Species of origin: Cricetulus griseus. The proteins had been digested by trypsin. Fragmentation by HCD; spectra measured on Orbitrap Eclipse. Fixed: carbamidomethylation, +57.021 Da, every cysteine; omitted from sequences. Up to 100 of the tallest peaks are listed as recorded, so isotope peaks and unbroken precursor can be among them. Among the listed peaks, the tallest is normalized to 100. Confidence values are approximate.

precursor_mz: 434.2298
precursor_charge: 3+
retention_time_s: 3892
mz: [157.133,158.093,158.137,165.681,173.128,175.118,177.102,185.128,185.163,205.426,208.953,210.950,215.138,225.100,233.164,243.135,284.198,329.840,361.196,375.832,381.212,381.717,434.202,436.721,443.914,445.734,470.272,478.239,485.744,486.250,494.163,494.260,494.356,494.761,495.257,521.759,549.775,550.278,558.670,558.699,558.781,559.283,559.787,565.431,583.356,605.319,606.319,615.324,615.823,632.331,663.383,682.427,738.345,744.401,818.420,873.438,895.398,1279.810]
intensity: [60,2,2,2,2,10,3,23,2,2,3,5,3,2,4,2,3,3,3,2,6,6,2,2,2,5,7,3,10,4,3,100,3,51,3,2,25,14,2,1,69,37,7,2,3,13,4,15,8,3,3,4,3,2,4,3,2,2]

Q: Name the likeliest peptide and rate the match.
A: ALEPERPFWR
Assignment confidence: very high

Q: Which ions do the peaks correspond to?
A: 157.133 = a2 | 158.093 = y1-NH3 | 158.137 = a2 isotope | 175.118 = y1 | 185.128 = b2 | 215.138 = internal LE-CO | 243.135 = internal LE | 329.840 = y7+++ | 361.196 = y2 | 381.212 = y5++ | 381.717 = y5++ isotope | 445.734 = y6++ | 485.744 = y7-NH3++ | 486.250 = y7-NH3++ isotope | 494.260 = y7++ | 494.761 = y7++ isotope | 549.775 = y8-H2O++ | 550.278 = y8-H2O++ isotope | 558.781 = y8++ | 559.283 = y8++ isotope | 559.787 = y8++ 2nd isotope | 605.319 = y4 | 606.319 = y4 isotope | 615.324 = y9++ | 615.823 = y9++ isotope | 873.438 = y6-NH3